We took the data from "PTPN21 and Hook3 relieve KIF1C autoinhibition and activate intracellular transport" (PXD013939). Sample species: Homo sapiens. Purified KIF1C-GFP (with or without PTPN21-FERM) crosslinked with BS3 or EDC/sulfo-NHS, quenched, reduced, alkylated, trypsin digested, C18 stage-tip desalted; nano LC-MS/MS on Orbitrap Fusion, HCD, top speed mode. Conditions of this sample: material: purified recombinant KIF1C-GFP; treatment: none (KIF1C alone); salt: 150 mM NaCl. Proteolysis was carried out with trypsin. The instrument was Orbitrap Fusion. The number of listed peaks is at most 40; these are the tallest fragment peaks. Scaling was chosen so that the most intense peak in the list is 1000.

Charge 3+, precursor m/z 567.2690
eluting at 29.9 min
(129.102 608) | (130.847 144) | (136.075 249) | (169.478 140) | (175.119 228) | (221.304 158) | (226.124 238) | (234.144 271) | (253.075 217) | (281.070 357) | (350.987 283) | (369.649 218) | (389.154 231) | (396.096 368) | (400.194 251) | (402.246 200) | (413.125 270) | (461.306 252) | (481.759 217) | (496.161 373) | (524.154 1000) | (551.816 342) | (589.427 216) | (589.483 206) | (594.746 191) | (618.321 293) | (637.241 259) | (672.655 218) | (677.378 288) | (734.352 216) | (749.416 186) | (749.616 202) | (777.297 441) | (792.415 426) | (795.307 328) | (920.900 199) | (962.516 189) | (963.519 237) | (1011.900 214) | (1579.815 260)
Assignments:
* 129.102 = y1-18
* 234.144 = y2
* 253.075 = a2
* 281.070 = b2
* 369.649 = b6^2
* 389.154 = b7-18^2
* 396.096 = b3
* 461.306 = y4
* 481.759 = y9^2
* 496.161 = a4
* 524.154 = b4
* 637.241 = b5
* 677.378 = y6
* 777.297 = b7-18
* 792.415 = y7
* 795.307 = b7
* 962.516 = y9
Suggested sequence: C(pyrocam)HDQLTGLDSEKVSK
How sure: 75%